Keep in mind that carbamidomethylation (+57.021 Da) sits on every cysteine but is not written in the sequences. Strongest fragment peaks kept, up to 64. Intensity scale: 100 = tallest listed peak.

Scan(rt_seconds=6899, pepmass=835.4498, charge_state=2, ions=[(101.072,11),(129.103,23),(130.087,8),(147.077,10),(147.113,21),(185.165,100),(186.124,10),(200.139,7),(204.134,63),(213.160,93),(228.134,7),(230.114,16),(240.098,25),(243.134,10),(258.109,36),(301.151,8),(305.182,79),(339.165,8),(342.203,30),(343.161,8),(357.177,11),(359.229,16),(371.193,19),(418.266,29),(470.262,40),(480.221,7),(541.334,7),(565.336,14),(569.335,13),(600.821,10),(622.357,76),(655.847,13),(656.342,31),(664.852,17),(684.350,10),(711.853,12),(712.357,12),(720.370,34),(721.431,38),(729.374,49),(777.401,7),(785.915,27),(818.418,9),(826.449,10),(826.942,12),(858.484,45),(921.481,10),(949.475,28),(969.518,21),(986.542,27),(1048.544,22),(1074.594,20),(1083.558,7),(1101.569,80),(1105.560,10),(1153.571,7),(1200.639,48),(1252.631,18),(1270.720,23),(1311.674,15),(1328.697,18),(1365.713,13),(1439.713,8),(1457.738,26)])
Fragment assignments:
101.07 → Q immonium
129.10 → y1-H2O
130.09 → y1-NH3
147.11 → y1
185.17 → a2
186.12 → y2-H2O
200.14 → int QV-CO
204.13 → y2
213.16 → b2
228.13 → int QV
230.11 → int EQ-CO
240.10 → int EQ-H2O
243.13 → int LE
258.11 → int EQ
305.18 → y3
339.17 → int EQV-H2O
342.20 → b3
343.16 → int QVD
357.18 → int EQV
371.19 → int LEQ
418.27 → y4
470.26 → b4
480.22 → int VDQH
541.33 → a5
565.34 → y5
569.34 → b5
600.82 → y11²⁺
622.36 → y6
655.85 → y12-H2O²⁺
656.34 → y12-NH3²⁺
664.85 → y12²⁺
720.37 → y13-H2O²⁺
721.43 → y7
729.37 → y13²⁺
777.40 → y14-NH3²⁺
785.92 → y14²⁺
826.45 → prec-H2O²⁺
826.94 → prec-NH3²⁺
858.48 → y8
921.48 → a8
949.48 → b8
969.52 → y9-NH3
986.54 → y9
1048.54 → b9
1083.56 → y10-H2O
1101.57 → y10
1105.56 → b10
1200.64 → y11
1252.63 → b11
1311.67 → y12-NH3
1328.70 → y12
1365.71 → b12
1457.74 → y13
Possible peptides:
1. VLEQVDQHVGFLTGK [0.99]
Modifications: none
Mass error: +0.9 ppm
Explained intensity: 91%
Backbone bonds with an ion: 14 of 14
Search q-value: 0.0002

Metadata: Sample conditions: organism: Gallus gallus; fraction: high-pH fraction 7. Cleavage enzyme: trypsin. Peptides were fragmented with HCD and the spectra were recorded on Q Exactive.